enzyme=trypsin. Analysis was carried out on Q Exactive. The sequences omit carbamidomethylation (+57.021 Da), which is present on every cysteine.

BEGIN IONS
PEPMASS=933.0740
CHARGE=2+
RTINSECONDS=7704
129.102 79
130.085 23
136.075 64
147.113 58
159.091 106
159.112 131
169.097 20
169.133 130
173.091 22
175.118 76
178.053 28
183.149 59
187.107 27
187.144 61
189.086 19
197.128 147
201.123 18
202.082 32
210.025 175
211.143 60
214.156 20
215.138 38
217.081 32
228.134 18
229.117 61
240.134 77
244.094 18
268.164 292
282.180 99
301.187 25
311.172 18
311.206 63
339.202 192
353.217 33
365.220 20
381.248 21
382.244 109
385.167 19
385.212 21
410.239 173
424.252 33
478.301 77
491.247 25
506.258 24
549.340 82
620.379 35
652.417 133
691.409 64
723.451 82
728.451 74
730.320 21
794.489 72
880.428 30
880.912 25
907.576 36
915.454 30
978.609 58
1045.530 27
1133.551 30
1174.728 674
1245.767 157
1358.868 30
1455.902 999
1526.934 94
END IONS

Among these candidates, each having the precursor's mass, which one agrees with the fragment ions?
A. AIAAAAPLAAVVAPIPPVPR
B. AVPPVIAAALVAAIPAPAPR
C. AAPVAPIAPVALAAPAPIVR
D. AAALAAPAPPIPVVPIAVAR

(C)

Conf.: 0.99
Labelled peaks: 1455.90 is y15 | 1174.73 is y12 | 268.16 is int(APV) | 339.20 is b4 | 410.24 is b5 | 1245.77 is y13 | 197.13 is int(PV) | 652.42 is y6 | 169.13 is int(PV-CO) | 382.24 is a5 | 282.18 is int(API) | 1526.93 is y16 | 549.34 is int(PVAPIA) | 723.45 is y7 | 240.13 is b3 | 478.30 is int(PVAPI) | 175.12 is y1 | 728.45 is y15++ | 794.49 is y8 | 691.41 is b8 | 311.21 is a4 | 211.14 is int(PI) | 183.15 is int(PI-CO) | 978.61 is y10 | 907.58 is y9 | 620.38 is b7 | 353.22 is int(APIA) | 381.25 is int(VAPI) | 169.10 is int(AP) | 365.22 is int(PVAP) | 311.17 is int(AAPA)